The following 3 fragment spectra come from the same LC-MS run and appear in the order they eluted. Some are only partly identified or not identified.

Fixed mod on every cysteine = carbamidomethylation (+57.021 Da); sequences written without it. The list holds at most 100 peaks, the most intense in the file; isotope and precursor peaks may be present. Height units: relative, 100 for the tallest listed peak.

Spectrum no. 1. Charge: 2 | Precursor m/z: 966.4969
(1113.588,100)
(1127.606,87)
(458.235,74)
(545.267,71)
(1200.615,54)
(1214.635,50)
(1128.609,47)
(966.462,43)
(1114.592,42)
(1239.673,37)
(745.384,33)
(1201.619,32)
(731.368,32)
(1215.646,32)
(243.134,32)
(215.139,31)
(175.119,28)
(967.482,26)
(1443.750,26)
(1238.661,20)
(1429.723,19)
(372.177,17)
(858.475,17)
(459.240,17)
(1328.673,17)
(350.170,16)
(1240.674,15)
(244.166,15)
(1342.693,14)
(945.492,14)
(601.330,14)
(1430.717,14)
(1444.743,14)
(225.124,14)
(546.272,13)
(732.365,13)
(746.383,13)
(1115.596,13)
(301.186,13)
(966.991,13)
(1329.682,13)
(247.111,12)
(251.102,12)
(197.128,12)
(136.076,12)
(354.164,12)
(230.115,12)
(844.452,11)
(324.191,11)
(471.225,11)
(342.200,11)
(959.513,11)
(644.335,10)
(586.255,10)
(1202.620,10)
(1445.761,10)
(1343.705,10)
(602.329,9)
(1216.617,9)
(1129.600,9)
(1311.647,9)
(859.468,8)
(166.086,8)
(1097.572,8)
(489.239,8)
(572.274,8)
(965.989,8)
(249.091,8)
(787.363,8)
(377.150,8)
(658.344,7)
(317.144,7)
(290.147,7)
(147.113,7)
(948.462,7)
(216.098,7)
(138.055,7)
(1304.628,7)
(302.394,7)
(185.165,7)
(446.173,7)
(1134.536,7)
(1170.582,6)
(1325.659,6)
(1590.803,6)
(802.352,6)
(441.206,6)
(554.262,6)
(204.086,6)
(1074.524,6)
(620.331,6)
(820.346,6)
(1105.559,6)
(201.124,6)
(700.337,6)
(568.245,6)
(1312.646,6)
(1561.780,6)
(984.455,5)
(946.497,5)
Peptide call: EIVM[+15.9949]TQSPATLSLSPGER, probability 90%
Interpreted peaks: 1127.606 -> y11, 458.235 -> y4, 545.267 -> y5, 1214.635 -> y12, 1128.609 -> y11 M+1, 745.384 -> y7, 1215.646 -> y12 M+1, 243.134 -> b2, 215.139 -> a2, 175.119 -> y1, 1443.750 -> y14, 858.475 -> y8, 459.240 -> y4 M+1, 1342.693 -> y13, 1444.743 -> y14 M+1, 225.124 -> b2-H2O, 546.272 -> y5 M+1, 746.383 -> y7 M+1, 247.111 -> internal VM[+15.9949], 230.115 -> internal TQ, 324.191 -> b3-H2O, 471.225 -> b4-H2O, 342.200 -> b3, 959.513 -> y9, 1343.705 -> y13 M+1, 489.239 -> b4, 572.274 -> b5-H2O, 249.091 -> internal M[+15.9949]T, 787.363 -> b7-H2O, 377.150 -> internal M[+15.9949]TQ, 658.344 -> y6, 317.144 -> internal TQS, 216.098 -> internal QS, 1170.582 -> b11-NH3, 1325.659 -> y13-NH3, 1590.803 -> y15, 441.206 -> y4-NH3, 1074.524 -> b10, 201.124 -> internal LS, 700.337 -> b6-H2O

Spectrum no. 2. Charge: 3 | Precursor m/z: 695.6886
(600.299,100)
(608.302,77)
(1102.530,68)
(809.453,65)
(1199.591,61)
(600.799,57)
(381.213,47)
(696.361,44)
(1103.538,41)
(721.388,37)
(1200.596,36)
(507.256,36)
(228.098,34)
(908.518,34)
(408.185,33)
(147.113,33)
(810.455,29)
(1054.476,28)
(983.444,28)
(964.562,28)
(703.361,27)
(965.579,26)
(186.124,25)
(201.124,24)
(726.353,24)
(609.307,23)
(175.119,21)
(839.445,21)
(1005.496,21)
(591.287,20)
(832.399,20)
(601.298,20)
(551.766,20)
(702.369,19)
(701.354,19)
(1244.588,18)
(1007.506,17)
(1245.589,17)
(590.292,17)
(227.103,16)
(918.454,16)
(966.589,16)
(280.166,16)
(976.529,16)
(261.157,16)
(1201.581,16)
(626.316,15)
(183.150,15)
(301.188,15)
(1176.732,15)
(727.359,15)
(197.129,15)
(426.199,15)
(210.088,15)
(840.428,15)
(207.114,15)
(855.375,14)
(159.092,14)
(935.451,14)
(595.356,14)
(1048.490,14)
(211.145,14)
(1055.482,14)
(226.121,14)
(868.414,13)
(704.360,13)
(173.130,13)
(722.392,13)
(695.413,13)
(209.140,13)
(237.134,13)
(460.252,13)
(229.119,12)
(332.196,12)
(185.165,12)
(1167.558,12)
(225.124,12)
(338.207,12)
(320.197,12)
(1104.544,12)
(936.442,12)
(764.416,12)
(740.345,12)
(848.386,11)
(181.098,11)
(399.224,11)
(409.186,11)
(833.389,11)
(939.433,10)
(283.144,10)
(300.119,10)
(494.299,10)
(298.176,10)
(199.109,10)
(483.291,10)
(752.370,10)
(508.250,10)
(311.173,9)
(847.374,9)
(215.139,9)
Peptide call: [+42.0106]-ANPTVTLFPPSSEELQANK, probability 90%
Interpreted peaks: 600.299 -> y11++, 608.302 -> b6-H2O, 1102.530 -> y10, 1199.591 -> y11, 600.799 -> y11++ M+1, 1103.538 -> y10 M+1, 721.388 -> b7-H2O, 1200.596 -> y11 M+1, 507.256 -> b5-H2O, 228.098 -> b2, 408.185 -> b4-H2O, 147.113 -> y1, 609.307 -> b6-H2O M+1, 1005.496 -> y9, 591.287 -> y11-H2O++, 601.298 -> y11++ M+2, 551.766 -> y10++, 702.369 -> y6, 918.454 -> y8, 280.166 -> internal PTV-H2O, 261.157 -> y2, 626.316 -> b6, 426.199 -> b4, 210.088 -> b2-H2O, 722.392 -> b7-H2O M+1, 460.252 -> y4, 332.196 -> y3, 1104.544 -> y10 M+2, 399.224 -> internal PTVT, 409.186 -> b4-H2O M+1, 298.176 -> internal PTV, 508.250 -> b5-NH3

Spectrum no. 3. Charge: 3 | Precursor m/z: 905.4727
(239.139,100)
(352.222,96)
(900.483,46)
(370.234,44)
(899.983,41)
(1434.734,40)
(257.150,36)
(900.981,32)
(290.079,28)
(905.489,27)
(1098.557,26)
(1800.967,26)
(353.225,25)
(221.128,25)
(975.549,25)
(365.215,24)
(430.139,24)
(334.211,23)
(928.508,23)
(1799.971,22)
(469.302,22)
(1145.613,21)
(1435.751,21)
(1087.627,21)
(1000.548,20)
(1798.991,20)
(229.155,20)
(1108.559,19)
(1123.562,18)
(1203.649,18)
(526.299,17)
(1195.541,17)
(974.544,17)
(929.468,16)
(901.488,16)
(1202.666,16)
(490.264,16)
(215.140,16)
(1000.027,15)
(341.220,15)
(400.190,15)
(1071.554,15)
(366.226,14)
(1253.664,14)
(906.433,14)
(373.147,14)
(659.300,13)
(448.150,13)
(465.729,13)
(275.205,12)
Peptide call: [+42.0106]-LTLVCESAPGPITMDLTGDLEALKK, probability 40%
Interpreted peaks: 239.139 -> b2-H2O, 352.222 -> b3-H2O, 900.483 -> y17++ M+1, 370.234 -> b3, 899.983 -> y17++, 1434.734 -> y13, 257.150 -> b2, 900.981 -> y17++ M+2, 290.079 -> internal CE, 353.225 -> b3-H2O M+1, 469.302 -> b4, 1087.627 -> y10, 1798.991 -> y17, 229.155 -> a2, 1123.562 -> y21++, 974.544 -> y9, 901.488 -> y17++ M+3, 1202.666 -> y11, 215.140 -> internal TL, 448.150 -> internal CESA, 275.205 -> y2

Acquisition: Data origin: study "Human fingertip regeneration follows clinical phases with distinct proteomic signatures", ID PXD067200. In terms of species, the sample is from Homo sapiens. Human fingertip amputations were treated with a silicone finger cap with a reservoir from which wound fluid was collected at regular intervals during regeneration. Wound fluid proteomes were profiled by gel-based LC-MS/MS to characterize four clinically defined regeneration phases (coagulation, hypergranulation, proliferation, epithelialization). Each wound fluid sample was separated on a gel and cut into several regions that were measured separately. Wound fluid proteins separated by gel; gel regions excised, reduced, alkylated, in-gel trypsin digested; retention time peptide standards spiked; nano-LC with trap column, 90 min gradient; Q Exactive HF data-dependent acquisition, label-free. Recorded for this sample: material: wound fluid; clinical group: fingertip amputation wound; treatment: silicone finger cap. Cleavage enzyme: trypsin. Acquired on Q Exactive HF.